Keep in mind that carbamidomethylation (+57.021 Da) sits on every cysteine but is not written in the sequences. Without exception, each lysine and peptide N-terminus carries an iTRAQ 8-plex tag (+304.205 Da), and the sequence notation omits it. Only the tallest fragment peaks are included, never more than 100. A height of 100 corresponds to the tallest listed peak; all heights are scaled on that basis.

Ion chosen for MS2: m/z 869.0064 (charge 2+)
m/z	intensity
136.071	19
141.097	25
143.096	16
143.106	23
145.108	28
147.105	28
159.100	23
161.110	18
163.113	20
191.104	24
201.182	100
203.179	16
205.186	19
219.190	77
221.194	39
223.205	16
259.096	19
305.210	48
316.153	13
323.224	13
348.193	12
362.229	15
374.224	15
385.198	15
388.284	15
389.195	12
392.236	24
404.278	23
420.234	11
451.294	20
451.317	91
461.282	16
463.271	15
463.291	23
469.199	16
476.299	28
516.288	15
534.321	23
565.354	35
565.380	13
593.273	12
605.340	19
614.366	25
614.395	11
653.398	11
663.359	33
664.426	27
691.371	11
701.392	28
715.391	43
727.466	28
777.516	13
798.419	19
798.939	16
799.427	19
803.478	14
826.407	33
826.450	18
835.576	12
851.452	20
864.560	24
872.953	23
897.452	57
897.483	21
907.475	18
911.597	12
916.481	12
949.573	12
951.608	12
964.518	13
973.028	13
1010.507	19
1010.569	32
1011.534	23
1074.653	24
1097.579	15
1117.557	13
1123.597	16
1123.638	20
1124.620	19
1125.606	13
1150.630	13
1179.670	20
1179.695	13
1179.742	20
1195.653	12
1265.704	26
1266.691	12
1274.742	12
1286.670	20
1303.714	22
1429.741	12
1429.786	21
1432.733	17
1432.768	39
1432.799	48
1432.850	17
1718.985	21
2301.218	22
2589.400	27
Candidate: SAAEYAILYK
Estimated confidence: 0.99
PTMs: only the fixed ones
Monoisotopic mass: 1735.9970 Da
Intensity explained: 15%
Backbone bonds with an ion: 8 of 9
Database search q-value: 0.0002
Measured neutral mass: 1735.998 Da
Labelled peaks: 451.32 = y1 | 463.29 = b2 | 534.32 = b3 | 663.36 = b4 | 727.47 = y3 | 897.45 = b6 | 911.60 = y5 | 1074.65 = y6 | 1123.64 = b8 | 1274.74 = y8 | 1286.67 = b9

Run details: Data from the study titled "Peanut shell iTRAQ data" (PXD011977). This one is from Arachis hypogaea. Recorded for this sample: run type: fraction series; material: shell; extract: high-pH reversed-phase peptide fraction; itraq channels: mixed treatment conditions. Digestion protease: trypsin. The instrument used was TripleTOF 5600.